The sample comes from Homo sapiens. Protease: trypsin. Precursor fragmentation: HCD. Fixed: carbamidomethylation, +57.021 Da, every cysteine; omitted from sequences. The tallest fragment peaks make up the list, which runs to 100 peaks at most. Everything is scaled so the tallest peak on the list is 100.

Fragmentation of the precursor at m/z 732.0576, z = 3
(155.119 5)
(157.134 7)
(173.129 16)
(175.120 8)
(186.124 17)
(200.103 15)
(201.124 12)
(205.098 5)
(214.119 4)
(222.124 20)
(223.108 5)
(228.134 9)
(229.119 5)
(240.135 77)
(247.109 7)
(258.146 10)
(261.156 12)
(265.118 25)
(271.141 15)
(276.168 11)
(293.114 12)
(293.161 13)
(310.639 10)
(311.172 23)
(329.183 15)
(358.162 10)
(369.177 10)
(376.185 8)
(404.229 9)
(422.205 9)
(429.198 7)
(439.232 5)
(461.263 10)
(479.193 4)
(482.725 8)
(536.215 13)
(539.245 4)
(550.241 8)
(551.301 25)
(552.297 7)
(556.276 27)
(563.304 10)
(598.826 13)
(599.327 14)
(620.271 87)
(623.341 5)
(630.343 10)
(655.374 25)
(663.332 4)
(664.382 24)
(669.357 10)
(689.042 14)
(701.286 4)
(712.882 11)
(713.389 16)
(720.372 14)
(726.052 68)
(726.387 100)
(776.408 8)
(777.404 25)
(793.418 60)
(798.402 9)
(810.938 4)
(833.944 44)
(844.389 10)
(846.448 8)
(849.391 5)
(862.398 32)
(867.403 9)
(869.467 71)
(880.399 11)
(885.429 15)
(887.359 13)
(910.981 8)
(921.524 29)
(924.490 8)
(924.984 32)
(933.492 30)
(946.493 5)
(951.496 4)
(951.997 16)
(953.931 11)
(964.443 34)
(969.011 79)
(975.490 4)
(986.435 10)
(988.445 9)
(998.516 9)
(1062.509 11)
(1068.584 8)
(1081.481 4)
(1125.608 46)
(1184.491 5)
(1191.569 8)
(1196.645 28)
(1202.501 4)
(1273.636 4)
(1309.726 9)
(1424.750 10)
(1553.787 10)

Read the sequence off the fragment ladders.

Precursor m/z = 732.0576, charge = 3+, neutral mass = 2193.151 Da.

Here is the y series, read from the C-terminus and starting from water plus a proton (19.018):
y1 175.120: +156.102 = R
y2 276.168: +101.048 = T
y3 404.229: +128.061 = Q
y4 551.301: +147.072 = F
y5 664.382: +113.081 = L/I
y6 793.418: +129.036 = E
y7 921.524: +128.106 = K
y8 1068.584: +147.060 = F
y9 1125.608: +57.024 = G
y10 1196.645: +71.037 = A
y11 1309.726: +113.081 = L/I
y12 1424.750: +115.024 = D
y13 1553.787: +129.037 = E
Subtracting the last y ion from MH+: 640.37 = a stretch of undetermined residues

Series: b; read from: N-terminus; start: a proton (1.007):
b2 258.146: +257.139 = a gap consistent with E + K, or R + T
b3 329.183: +71.037 = A
b? 885.429: +556.246 = a stretch of undetermined residues
b? 998.516: +113.087 = L/I
b? 1273.636: +275.120 = a gap consistent with F + Q, or K + M(+15.99)

From b 329.183, y 1553.787 and the neutral mass: 312.20 = maybe R + R

That gives (257.139 Da)A(312.20 Da)EDLAGFKELFQTR; these steps do not settle the rest. L stands for leucine or isoleucine, which have the same mass.

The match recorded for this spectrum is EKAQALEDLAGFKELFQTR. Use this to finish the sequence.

- EK: calculated 257.138, observed 257.139
- QAL: calculated 312.180, observed 312.20
The whole peptide comes to 2193.143 Da, against 2193.151 measured.

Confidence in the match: almost certain
What each peak is:
* 175.12 = y1
* 200.10 = AQ internal
* 201.12 = DL-CO internal
* 205.10 = GF internal
* 229.12 = DL internal
* 240.14 = b2-H2O
* 258.15 = b2
* 271.14 = AQA internal
* 276.17 = y2
* 311.17 = b3-H2O
* 329.18 = b3
* 358.16 = LED internal
* 404.23 = y3
* 429.20 = ALED internal
* 439.23 = b4-H2O
* 461.26 = y7²⁺
* 551.30 = y4
* 563.30 = y9²⁺
* 598.83 = y10²⁺
* 599.33 = y10²⁺+i
* 655.37 = y11²⁺
* 664.38 = y5
* 689.04 = y18³⁺
* 712.88 = y12²⁺
* 713.39 = y12²⁺+i
* 726.05 = precursor-H2O³⁺
* 726.39 = precursor-NH3³⁺
* 777.40 = y13²⁺
* 793.42 = y6
* 833.94 = y14²⁺
* 869.47 = y15²⁺
* 885.43 = b8
* 921.52 = y7
* 924.49 = y16-H2O²⁺
* 924.98 = y16-NH3²⁺
* 933.49 = y16²⁺
* 951.50 = b17-NH3²⁺
* 969.01 = y17²⁺
* 998.52 = b9
* 1068.58 = y8
* 1125.61 = y9
* 1196.65 = y10
* 1273.64 = b12
* 1309.73 = y11
* 1424.75 = y12
* 1553.79 = y13